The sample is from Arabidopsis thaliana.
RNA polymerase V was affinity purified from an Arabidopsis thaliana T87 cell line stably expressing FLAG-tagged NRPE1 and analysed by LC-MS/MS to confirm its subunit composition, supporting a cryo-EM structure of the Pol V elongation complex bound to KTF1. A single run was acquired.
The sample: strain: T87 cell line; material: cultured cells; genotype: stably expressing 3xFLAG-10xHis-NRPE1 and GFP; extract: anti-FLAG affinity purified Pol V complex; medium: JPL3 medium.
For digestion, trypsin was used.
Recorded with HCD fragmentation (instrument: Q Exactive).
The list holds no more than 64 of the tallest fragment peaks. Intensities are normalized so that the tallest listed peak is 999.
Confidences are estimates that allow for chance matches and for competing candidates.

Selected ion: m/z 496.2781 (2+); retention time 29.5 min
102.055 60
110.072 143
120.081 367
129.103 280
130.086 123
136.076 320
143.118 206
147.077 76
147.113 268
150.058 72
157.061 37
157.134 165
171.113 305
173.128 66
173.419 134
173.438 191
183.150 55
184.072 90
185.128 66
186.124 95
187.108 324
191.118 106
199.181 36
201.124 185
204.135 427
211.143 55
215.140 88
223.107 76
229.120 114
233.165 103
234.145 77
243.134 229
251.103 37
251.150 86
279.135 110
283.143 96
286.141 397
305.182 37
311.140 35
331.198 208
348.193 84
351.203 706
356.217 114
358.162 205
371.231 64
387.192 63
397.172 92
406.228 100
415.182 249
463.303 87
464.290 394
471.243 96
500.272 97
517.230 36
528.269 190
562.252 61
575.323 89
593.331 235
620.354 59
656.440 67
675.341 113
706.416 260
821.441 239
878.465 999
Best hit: IGDLELFGK
Confidence in the match: 0.99
Elemental formula: C46H74N10O14 | Calculated mass: 990.5386 Da | Precursor mass error: +3.1 ppm | Bonds covered: 8 of 8 | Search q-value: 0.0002 | Order not shown by the fragments: none
Peak assignments: y8 (878.465); y3 (351.203); y2 (204.135); b3 (286.141); y4 (464.290); immonium F (120.081); y2-NH3 (187.108); b2 (171.113); y1-H2O (129.103); y1 (147.113); y6 (706.416); GDLE internal (415.182); y7 (821.441); y5 (593.331); LE internal (243.134); a2 (143.118); DLE internal (358.162); b5 (528.269); DL-CO internal (201.124); y1-NH3 (130.086); LEL internal (356.217); DL internal (229.120); a5 (500.272); DLEL internal (471.243); y2-H2O (186.124); y5-H2O (575.323); LE-CO internal (215.140); immonium E (102.055)